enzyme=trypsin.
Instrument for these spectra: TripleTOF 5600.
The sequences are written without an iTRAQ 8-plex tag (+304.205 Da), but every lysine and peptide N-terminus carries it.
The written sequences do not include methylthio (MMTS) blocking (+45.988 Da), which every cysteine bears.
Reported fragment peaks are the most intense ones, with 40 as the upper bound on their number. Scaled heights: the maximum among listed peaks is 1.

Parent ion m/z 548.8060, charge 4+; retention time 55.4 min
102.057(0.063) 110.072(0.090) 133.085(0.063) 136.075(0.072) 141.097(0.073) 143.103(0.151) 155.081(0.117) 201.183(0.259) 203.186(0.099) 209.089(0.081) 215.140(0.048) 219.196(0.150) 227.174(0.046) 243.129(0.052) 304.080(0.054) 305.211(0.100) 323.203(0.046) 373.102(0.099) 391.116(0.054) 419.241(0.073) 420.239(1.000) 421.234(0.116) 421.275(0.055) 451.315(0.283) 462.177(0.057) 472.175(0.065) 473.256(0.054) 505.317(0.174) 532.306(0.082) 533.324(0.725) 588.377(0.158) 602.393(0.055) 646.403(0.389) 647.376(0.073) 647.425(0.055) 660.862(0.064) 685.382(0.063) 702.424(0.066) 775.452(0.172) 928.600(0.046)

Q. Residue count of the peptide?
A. The peptide is 14 residues long.

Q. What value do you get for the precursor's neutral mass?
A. It comes to 2191.195 Da, via (m/z − 1.00728) × 4.

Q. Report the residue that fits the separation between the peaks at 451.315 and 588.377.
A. With a residue mass of 137.059, histidine (H) matches the gap of 137.062.

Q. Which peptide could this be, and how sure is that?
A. {"DLLEPGCSVLLNHK": 0.99}

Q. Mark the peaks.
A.
451.315,y1
588.377,y2
702.424,y3
928.600,y5
660.862,y9^2
473.256,y10^3
420.239,b1
533.324,b2
646.403,b3
775.452,b4
685.382,y3-NH3
155.081,internal-PG
227.174,internal-LL
304.080,internal-PGC
110.072,H immonium
305.211,tag ion

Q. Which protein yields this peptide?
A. 26S proteasome regulatory subunit 4 (PSMC1, P62191), residues 142 to 155.